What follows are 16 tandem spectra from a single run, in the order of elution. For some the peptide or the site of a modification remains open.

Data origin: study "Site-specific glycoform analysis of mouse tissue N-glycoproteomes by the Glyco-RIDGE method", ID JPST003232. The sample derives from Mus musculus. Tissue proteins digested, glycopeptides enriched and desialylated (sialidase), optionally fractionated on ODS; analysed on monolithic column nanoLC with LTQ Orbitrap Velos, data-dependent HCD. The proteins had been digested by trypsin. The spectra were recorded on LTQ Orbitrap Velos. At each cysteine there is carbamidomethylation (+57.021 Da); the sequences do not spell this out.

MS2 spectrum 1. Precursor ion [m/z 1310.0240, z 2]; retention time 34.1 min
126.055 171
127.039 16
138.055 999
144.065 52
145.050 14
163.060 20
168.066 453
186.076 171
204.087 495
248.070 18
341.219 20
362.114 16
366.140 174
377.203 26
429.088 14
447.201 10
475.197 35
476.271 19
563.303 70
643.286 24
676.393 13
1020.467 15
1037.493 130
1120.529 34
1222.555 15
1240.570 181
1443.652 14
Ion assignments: {"HexNAc fragment oxonium": 138.055, "HexNAc fragment oxonium": 144.065, "HexNAc-2H2O oxonium": 168.066, "HexNAc-H2O oxonium": 186.076, "HexNAc oxonium": 204.087, "b2": 248.070, "b3": 362.114, "HexHexNAc oxonium": 366.140, "y3": 377.203, "a4": 447.201, "b4": 475.197, "y4": 476.271, "y5": 563.303, "b6-H2O": 643.286, "y6": 676.393, "Y0": 1037.493, "Y1": 1240.570, "Y2": 1443.652}
Hits:
* SCN[+1581.5551]ISVTEK	90%
Chemical formula: C101H171N15O62S; Bond coverage: 5 of 8; Protein: Embigin (Emb, P21995); Species: Mus musculus

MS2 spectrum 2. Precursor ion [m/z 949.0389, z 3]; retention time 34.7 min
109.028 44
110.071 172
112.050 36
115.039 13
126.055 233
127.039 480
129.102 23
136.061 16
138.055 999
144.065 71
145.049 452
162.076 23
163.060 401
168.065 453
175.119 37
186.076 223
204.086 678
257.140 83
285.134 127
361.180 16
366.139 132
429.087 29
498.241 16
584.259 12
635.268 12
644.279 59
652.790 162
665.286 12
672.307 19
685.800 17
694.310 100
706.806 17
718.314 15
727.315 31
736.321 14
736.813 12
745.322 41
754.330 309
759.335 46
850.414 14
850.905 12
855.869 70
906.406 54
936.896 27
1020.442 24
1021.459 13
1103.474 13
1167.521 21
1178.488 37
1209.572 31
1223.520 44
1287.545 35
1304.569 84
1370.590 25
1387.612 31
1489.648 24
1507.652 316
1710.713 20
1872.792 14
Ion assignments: {"imm. H": 110.071, "HexNAc fragment oxonium": 138.055, "HexNAc fragment oxonium": 144.065, "HexNAc-2H2O oxonium": 168.065, "y1": 175.119, "HexNAc-H2O oxonium": 186.076, "HexNAc oxonium": 204.086, "a2": 257.140, "b2": 285.134, "y3": 361.180, "HexHexNAc oxonium": 366.139, "y4": 498.241, "y10^2+": 584.259, "Y0^2+": 652.790, "y6": 672.307, "Y1^2+": 754.330, "y7": 759.335, "Y2^2+": 855.869, "y8": 906.406, "Y3^2+": 936.896, "y9": 1020.442, "y10": 1167.521, "Y0": 1304.569, "Y1": 1507.652, "Y2": 1710.713, "Y3": 1872.792}
Hits:
* HFN[+1540.5285]FSSSHGER	90%
Chemical formula: C114H173N21O63; Bond coverage: 8 of 10; Protein: Integrin alpha-D (Itgad, Q3V0T4); Species: Mus musculus

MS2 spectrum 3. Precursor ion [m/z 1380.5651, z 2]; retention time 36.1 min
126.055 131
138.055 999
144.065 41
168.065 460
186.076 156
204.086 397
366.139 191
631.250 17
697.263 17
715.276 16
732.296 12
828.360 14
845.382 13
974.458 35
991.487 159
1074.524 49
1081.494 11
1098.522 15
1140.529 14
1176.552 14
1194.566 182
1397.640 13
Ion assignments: {"HexNAc fragment oxonium": 138.055, "HexNAc fragment oxonium": 144.065, "HexNAc-2H2O oxonium": 168.065, "HexNAc-H2O oxonium": 186.076, "HexNAc oxonium": 204.086, "HexHexNAc oxonium": 366.139, "b6": 631.250, "b7-NH3": 715.276, "b7": 732.296, "b8-NH3": 828.360, "b8": 845.382, "Y0": 991.487, "Y1": 1194.566, "Y2": 1397.640}
Hits:
* LGACNDTLK carrying about 1769 Da of N-glycan of unsettled composition	90%

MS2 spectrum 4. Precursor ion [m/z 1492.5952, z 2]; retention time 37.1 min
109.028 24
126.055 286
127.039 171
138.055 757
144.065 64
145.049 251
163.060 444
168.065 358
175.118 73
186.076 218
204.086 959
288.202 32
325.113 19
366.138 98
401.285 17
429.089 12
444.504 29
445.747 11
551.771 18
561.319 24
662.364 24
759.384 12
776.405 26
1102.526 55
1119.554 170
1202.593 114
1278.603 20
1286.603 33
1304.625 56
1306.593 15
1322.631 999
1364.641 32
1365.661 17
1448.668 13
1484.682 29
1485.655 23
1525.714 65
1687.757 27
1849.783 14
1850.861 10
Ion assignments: {"HexNAc fragment oxonium": 138.055, "HexNAc fragment oxonium": 144.065, "HexNAc-2H2O oxonium": 168.065, "y1": 175.118, "HexNAc-H2O oxonium": 186.076, "HexNAc oxonium": 204.086, "y2": 288.202, "HexHexNAc oxonium": 366.138, "y3": 401.285, "y4": 561.319, "y5": 662.364, "y6-NH3": 759.384, "y6": 776.405, "Y0": 1119.554, "Y1": 1322.631, "Y2": 1525.714, "Y3": 1687.757}
Hits:
* GATNNTCIIR with an N-glycan of composition HexNAc2Hex9 (+1864.634 Da) (unlocalised)	90%

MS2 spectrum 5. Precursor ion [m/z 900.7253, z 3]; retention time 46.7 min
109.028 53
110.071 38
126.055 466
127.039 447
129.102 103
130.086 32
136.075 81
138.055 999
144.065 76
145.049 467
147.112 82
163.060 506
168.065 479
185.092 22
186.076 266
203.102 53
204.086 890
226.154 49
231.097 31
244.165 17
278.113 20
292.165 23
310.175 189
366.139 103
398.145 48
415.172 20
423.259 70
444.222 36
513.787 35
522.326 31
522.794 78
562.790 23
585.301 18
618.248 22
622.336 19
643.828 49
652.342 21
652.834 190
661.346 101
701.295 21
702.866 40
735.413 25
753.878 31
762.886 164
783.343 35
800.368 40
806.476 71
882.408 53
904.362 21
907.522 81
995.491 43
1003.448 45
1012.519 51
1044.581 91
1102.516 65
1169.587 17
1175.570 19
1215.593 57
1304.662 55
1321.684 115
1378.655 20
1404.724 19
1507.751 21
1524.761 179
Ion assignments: {"imm. H": 110.071, "y1-H2O": 129.102, "y1-NH3": 130.086, "imm. Y": 136.075, "HexNAc fragment oxonium": 138.055, "HexNAc fragment oxonium": 144.065, "y1": 147.112, "HexNAc-2H2O oxonium": 168.065, "HexNAc-H2O oxonium": 186.076, "HexNAc oxonium": 204.086, "b2": 278.113, "y2-H2O": 292.165, "y2": 310.175, "HexHexNAc oxonium": 366.139, "b3-NH3": 398.145, "b3": 415.172, "y3": 423.259, "y9-H2O^2+": 513.787, "y4": 522.326, "y9^2+": 522.794, "Y0^2+": 661.346, "b6": 701.295, "Y1^2+": 762.886, "b7-NH3": 783.343, "b7": 800.368, "y7": 806.476, "b8-NH3": 882.408, "y8": 907.522, "b9-NH3": 995.491, "b9": 1012.519, "y9": 1044.581, "Y0": 1321.684, "Y1": 1524.761}
Hits:
* YN[+1378.4757]HTGQVVIYK	90%
Chemical formula: C113H178N18O57; Bond coverage: 8 of 10; Protein: Integrin alpha-1 (Itga1, Q3V3R4); Species: Mus musculus

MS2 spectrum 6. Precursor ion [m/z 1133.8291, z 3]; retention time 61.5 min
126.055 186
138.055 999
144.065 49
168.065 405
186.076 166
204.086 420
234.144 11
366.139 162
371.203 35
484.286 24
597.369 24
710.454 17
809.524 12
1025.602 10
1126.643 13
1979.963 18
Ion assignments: none made
Hits: unidentified

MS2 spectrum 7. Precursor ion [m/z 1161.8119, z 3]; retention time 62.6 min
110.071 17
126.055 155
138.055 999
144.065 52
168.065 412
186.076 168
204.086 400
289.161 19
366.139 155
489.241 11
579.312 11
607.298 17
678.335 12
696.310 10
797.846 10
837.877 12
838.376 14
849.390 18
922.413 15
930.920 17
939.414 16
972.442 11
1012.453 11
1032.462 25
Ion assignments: {"imm. H": 110.071, "HexNAc fragment oxonium": 138.055, "HexNAc fragment oxonium": 144.065, "HexNAc-2H2O oxonium": 168.065, "HexNAc-H2O oxonium": 186.076, "HexNAc oxonium": 204.086, "y2": 289.161, "HexHexNAc oxonium": 366.139, "y4": 489.241, "b5": 607.298, "b6": 678.335, "y12^2+": 696.310, "y14^2+": 837.877, "y14^2+ 13C": 838.376, "Y0^2+": 930.920, "b9": 1012.453, "Y1^2+": 1032.462}
Hits:
* VSPWHAGN[+1622.5816]YSCLAENR	90%
Chemical formula: C142H219N29O70S; Bond coverage: 7 of 15; Protein: B-cell receptor CD22 (Cd22, P35329); Species: Mus musculus

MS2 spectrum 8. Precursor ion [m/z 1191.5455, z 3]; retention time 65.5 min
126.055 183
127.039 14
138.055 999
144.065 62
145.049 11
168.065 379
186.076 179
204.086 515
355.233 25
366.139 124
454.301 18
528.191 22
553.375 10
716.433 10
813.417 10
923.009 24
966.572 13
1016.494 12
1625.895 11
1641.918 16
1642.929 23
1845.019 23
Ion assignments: {"HexNAc fragment oxonium": 138.055, "HexNAc fragment oxonium": 144.065, "HexNAc-2H2O oxonium": 168.065, "HexNAc-H2O oxonium": 186.076, "HexNAc oxonium": 204.086, "b3": 355.233, "HexHexNAc oxonium": 366.139, "b4": 454.301, "Hex2HexNAc oxonium": 528.191, "b5": 553.375, "b6": 716.433, "y7": 813.417, "Y1^2+": 923.009, "b8": 966.572, "Y0": 1641.918, "Y0 13C": 1642.929, "Y1": 1845.019}
Hits:
* LLQVVYLHSNNITK, glycosylated (about 1931 Da of glycan, composition uncertain)	90%

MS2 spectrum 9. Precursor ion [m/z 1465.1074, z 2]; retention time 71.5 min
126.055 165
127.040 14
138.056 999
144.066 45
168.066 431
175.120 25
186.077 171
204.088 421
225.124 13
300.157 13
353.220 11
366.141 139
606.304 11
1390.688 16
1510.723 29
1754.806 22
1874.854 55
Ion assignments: none made
Hits: unknown

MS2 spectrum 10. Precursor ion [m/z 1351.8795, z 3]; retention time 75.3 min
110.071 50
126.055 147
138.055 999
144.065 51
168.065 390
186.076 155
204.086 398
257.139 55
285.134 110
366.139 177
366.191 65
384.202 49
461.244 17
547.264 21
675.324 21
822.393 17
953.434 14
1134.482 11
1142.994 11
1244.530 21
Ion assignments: {"imm. H": 110.071, "HexNAc fragment oxonium": 138.055, "HexNAc fragment oxonium": 144.065, "HexNAc-2H2O oxonium": 168.065, "HexNAc-H2O oxonium": 186.076, "HexNAc oxonium": 204.086, "a2": 257.139, "b2": 285.134, "HexHexNAc oxonium": 366.139, "b3-H2O": 366.191, "b3": 384.202, "y4": 461.244, "b4": 547.264, "b5": 675.324, "b6": 822.393, "b7": 953.434, "Y0^2+": 1142.994, "Y1^2+": 1244.530}
Hits:
* HFVYQFMGECYFTNGTQR carrying about 1769 Da of N-glycan of unsettled composition	90%

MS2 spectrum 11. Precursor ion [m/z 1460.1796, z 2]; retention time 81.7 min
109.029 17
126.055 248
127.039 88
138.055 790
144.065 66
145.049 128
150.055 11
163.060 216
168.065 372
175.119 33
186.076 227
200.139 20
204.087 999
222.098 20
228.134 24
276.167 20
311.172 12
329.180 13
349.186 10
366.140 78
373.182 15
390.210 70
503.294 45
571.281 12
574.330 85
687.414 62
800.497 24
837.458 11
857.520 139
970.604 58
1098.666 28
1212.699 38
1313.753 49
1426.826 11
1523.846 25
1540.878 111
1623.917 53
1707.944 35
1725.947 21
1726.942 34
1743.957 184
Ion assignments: {"HexNAc fragment oxonium": 138.055, "HexNAc fragment oxonium": 144.065, "HexNAc-2H2O oxonium": 168.065, "y1": 175.119, "HexNAc-H2O oxonium": 186.076, "a2": 200.139, "HexNAc oxonium": 204.087, "b2": 228.134, "y2": 276.167, "b3-H2O": 311.172, "b3": 329.180, "HexHexNAc oxonium": 366.140, "y3-NH3": 373.182, "y3": 390.210, "y4": 503.294, "b5": 571.281, "y5": 574.330, "y6": 687.414, "y7": 800.497, "y8": 857.520, "y9": 970.604, "y10": 1098.666, "y11": 1212.699, "y12": 1313.753, "y13": 1426.826, "Y0": 1540.878, "Y1": 1743.957}
Hits:
* N[+1378.4757]LTNQLGLLAINTR	90%
Chemical formula: C118H203N23O61; Bond coverage: 13 of 13; Protein: Myeloperoxidase (Mpo, P11247); Species: Mus musculus

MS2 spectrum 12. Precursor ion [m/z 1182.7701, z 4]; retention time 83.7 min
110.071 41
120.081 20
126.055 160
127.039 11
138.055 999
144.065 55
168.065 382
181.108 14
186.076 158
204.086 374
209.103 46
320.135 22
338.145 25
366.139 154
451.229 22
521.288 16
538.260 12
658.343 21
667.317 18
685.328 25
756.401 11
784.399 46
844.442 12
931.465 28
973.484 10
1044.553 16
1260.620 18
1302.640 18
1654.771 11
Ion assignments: none made
Hits: no reliable match

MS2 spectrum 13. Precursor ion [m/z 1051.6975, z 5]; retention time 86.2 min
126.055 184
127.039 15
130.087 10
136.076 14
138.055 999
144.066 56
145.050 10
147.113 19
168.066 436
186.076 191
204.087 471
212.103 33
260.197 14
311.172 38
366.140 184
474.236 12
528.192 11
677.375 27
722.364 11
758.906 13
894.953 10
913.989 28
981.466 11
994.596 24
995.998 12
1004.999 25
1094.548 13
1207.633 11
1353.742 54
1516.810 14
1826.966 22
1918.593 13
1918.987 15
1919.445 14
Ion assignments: none made
Hits: no reliable match

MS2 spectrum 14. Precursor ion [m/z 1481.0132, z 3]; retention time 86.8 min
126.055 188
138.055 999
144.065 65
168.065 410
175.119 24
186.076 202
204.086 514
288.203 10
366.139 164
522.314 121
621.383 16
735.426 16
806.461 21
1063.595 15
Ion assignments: none made
Hits: none found

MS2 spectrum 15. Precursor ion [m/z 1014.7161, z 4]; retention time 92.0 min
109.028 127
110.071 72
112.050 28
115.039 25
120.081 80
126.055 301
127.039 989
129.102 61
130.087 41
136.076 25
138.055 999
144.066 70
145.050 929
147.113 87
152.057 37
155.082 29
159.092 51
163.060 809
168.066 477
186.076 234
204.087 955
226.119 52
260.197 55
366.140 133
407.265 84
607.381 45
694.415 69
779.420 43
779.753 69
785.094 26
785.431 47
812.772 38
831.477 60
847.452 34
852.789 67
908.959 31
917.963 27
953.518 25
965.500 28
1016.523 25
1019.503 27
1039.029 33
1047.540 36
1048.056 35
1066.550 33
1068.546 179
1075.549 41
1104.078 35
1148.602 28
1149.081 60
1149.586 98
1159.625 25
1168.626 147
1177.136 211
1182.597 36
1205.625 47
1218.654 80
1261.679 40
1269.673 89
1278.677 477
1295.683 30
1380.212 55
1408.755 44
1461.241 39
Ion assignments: {"imm. H": 110.071, "imm. F": 120.081, "y1-H2O": 129.102, "y1-NH3": 130.087, "HexNAc fragment oxonium": 138.055, "HexNAc fragment oxonium": 144.066, "y1": 147.113, "imm. W": 159.092, "HexNAc-2H2O oxonium": 168.066, "HexNAc-H2O oxonium": 186.076, "HexNAc oxonium": 204.087, "y2": 260.197, "HexHexNAc oxonium": 366.140, "y3": 407.265, "y5": 607.381, "y6": 694.415, "Y0^3+": 785.094, "Y0^3+ 13C": 785.431, "y7": 831.477, "Y1^3+": 852.789, "b16-NH3^2+": 908.959, "b8": 953.518, "b17-NH3^2+": 965.500, "b18-NH3^2+": 1039.029, "b18^2+": 1047.540, "b9": 1068.546, "b19^2+": 1104.078, "Y0^2+": 1177.136, "b10": 1182.597, "Y1^2+": 1278.677, "b11": 1295.683, "Y2^2+": 1380.212, "b12": 1408.755, "Y3^2+": 1461.241}
Hits:
* WPERLSALDNLLN[+1702.5813]HSSIFLK	90%
Chemical formula: C172H275N31O80; Bond coverage: 11 of 19; Protein: Hypoxia up-regulated protein 1 (Hyou1, Q9JKR6); Species: Mus musculus

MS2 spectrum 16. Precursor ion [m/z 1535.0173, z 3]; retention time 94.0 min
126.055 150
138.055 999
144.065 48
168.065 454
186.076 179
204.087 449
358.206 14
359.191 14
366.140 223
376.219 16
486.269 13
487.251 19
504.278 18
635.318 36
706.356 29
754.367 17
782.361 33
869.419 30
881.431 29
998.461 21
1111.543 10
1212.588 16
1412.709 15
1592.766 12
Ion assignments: none made
Hits: none found